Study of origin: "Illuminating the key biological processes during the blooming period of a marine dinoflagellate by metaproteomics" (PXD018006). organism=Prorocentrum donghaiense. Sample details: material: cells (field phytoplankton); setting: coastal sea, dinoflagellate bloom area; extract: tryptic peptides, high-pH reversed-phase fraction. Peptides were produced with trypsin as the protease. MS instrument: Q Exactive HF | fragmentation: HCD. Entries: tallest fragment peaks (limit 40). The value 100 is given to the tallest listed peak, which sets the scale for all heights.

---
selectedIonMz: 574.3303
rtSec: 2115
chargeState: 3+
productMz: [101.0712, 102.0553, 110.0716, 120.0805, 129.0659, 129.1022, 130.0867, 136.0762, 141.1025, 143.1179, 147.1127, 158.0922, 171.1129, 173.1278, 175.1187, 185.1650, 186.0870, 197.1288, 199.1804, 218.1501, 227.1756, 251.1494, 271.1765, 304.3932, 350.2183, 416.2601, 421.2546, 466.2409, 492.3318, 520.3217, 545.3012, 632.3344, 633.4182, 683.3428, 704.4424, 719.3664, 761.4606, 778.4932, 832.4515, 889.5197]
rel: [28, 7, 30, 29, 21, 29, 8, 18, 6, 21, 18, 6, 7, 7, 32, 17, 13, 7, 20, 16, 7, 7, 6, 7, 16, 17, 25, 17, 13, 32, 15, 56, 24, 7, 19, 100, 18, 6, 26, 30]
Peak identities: 175.1187: y1; 416.2601: y3; 545.3012: y4; 632.3344: y5; 719.3664: y6; 832.4515: y7; 171.1129: b2; 421.2546: b4; 520.3217: b5; 704.4424: b7; 761.4606: b8; 889.5197: b9; 158.0922: y1-NH3; 271.1765: y2-NH3; 143.1179: a2; 492.3318: a5; 129.0659: internal AG; 186.0870: internal GQ; 251.1494: internal LH; 350.2183: internal VLH; 101.0712: imm Q; 102.0553: imm E; 110.0716: imm H
Possible peptides:
1) AVLHVIAGQLSSEQIR (near certain, 99%)
Chemical formula: C75H129N23O23 | Calculated monoisotopic mass: 1719.9632 Da | Intensity explained: 69% | Bond coverage: 11 of 15 | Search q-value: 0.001 | Measured neutral mass: 1719.969 Da